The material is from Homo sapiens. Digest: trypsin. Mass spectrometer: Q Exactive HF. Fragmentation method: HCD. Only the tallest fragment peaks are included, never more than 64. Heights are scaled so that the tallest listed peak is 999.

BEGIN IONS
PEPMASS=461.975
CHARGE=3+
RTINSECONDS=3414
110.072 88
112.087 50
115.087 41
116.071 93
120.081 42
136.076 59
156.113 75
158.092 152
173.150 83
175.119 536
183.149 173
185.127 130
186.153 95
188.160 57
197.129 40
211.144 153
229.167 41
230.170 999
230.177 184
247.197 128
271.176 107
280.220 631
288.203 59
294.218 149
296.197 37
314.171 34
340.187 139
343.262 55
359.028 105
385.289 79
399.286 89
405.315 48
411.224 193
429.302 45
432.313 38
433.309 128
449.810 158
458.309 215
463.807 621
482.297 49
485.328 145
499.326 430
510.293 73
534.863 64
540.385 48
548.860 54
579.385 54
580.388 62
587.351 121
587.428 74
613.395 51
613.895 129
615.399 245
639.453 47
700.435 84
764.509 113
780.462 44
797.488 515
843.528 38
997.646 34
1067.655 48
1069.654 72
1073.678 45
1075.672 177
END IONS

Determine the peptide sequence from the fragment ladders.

Precursor m/z 461.975, charge 3+, neutral mass 1382.903 Da.

Stepping through the y ions from the C-terminus, beginning from water plus a proton (19.018):
y1 175.119: +156.101 = R
y2 288.203: +113.084 = L/I
y4 458.309: +170.106 = perhaps A + V, or G + L/I (order unknown)
y5 587.351: +129.042 = E
y6 700.435: +113.084 = L/I
y7 797.488: +97.053 = P
From the final y ion to the whole peptide (MH+): 586.42 = K(+229.16) with the terminal +229.16

The b series goes from the N-terminus, and its starting value is a proton (1.007):
b1 587.428: +586.421 = K(+229.16) with the terminal +229.16
b ion 997.646: +410.218 = a gap that this step does not resolve
MH+ - H2O - last b ion: 368.25 = a gap that this step does not resolve

b 997.646 plus y 458.309 differs from the neutral mass plus two protons by 71.04 = A
b 997.646 plus y 288.203 differs from the neutral mass plus two protons by 99.07 = V

Match: (tmt)-K(tmt)PLEAVLR, calculated mass 1382.902 Da. Caveat: nothing in these steps tells L from I.

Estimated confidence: very strong, 99%
Labelled peaks: 112.087: imm R-NH3; 158.092: y1-NH3; 175.119: y1; 230.170: intact tag; 271.176: y2-NH3; 288.203: y2; 294.218: b1++; 314.171: internal-LEA; 340.187: internal-PLE; 399.286: b3++; 411.224: internal-PLEA; 458.309: y4; 463.807: b4++; 499.326: b5++; 510.293: internal-PLEAV; 548.860: b6++; 587.351: y5; 587.428: b1; 700.435: y6; 780.462: y7-NH3; 797.488: y7; 997.646: b5